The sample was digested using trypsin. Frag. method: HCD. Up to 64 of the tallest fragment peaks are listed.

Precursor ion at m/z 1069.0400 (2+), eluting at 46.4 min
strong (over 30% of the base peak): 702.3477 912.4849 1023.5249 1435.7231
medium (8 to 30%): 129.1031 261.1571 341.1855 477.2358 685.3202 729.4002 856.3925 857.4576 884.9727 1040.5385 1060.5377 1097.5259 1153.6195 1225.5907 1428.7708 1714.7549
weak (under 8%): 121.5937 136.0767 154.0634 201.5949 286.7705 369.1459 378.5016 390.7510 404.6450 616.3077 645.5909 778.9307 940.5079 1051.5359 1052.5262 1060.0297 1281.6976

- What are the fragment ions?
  [(261.1571, "y2"), (477.2358, "y4"), (702.3477, "y6"), (912.4849, "y8"), (1040.5385, "y9"), (1153.6195, "y10"), (1281.6976, "y11"), (1428.7708, "y12"), (778.9307, "y13++"), (884.9727, "y15++"), (369.1459, "b3"), (856.3925, "b7"), (1097.5259, "b9"), (1225.5907, "b10"), (1435.7231, "b12"), (129.1031, "y1-H2O"), (685.3202, "y6-NH3"), (1023.5249, "y9-NH3"), (1060.0297, "precursor-H2O++"), (1060.5377, "precursor-NH3++"), (341.1855, "internal PDK"), (729.4002, "internal PDKFQI")]

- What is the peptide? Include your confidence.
  [Gln->pyro-Glu]-QEQPDKFQIQPLPQSENK [0.99]

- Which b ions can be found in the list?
  b3, b7, b9, b10 and b12.

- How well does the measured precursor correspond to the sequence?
  Against the calculated m/z of 1069.0317, the error is +7.8 ppm.

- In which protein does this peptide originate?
  PHD finger protein 21A (PHF21A, Q96BD5), residues 66 to 83.